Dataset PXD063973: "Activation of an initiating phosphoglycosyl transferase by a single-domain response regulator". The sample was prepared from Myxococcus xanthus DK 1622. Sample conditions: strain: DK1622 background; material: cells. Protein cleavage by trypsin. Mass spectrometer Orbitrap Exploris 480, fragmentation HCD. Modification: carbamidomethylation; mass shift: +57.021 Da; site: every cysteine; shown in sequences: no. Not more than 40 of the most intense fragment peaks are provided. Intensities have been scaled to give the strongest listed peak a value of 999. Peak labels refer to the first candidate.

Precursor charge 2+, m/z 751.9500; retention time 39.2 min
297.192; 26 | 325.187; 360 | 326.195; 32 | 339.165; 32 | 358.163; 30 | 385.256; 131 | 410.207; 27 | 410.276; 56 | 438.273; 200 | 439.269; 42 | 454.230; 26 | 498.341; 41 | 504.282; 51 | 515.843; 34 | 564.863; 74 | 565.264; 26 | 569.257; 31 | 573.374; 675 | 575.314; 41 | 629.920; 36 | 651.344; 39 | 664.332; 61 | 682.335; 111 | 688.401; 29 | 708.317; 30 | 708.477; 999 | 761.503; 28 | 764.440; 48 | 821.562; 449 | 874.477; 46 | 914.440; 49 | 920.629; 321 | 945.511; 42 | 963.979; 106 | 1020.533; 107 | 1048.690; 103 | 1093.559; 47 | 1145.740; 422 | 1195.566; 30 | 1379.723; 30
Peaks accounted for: 385.256 -> y3+ +PLR; 498.341 -> y4+ +L; 708.477 -> y6+ +PI; 821.562 -> y7+ +L; 920.629 -> y8+ +V; 1048.690 -> y9+ +Q; 1145.740 -> y10+ +P; 573.374 -> y10++; 629.920 -> y11++ +I; 358.163 -> b3+ +EDI; 682.335 -> b6+ +PQV; 564.863 -> y10-NH3++; 565.264 -> b5-H2O+; 664.332 -> b6-H2O+; 325.187 -> int(PQV); 438.273 -> int(IPQV); 454.230 -> int(DIPQ)
ID: EDIPQVLPILPLR
Probability correct: 99%
Could also be: none found
Precursor error: -0.9 ppm | Stretches of unproven order: E1-D2, P8-I9, P11-R13